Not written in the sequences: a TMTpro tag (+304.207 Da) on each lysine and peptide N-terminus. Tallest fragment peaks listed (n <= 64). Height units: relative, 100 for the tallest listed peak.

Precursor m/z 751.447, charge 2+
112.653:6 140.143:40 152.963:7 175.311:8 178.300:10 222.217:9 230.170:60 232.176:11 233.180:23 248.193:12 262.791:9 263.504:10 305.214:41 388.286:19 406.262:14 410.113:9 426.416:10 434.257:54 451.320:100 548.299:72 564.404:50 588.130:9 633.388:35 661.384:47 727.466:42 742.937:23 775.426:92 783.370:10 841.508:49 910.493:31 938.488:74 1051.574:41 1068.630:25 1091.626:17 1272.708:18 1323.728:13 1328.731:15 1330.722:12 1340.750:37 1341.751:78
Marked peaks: 305.214 -> intact tag; 406.262 -> a1; 434.257 -> b1; 451.320 -> y1; 548.299 -> b2; 564.404 -> y2; 633.388 -> a3; 661.384 -> b3; 727.466 -> y3; 742.937 -> precursor-NH3++; 775.426 -> b4; 841.508 -> y4; 910.493 -> a5; 938.488 -> b5; 1051.574 -> b6; 1068.630 -> y6
Top candidate: ENINYLK
Estimated confidence: 99%
Could also be: none
Chemical formula: C56[13C]14H114N12[15N]4O19
Matched intensity: 64%
Bonds covered: 6 of 6
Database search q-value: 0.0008
Source protein: Acetyl-CoA carboxylase 2 (Acacb, E9Q4Z2)
Measured neutral mass: 1500.879 Da
Order not shown by the fragments: none

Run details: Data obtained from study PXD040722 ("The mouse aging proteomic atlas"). Sample organism: Mus musculus. Digest: trypsin. The mass spectrometer used for acquisition was Orbitrap Fusion Lumos.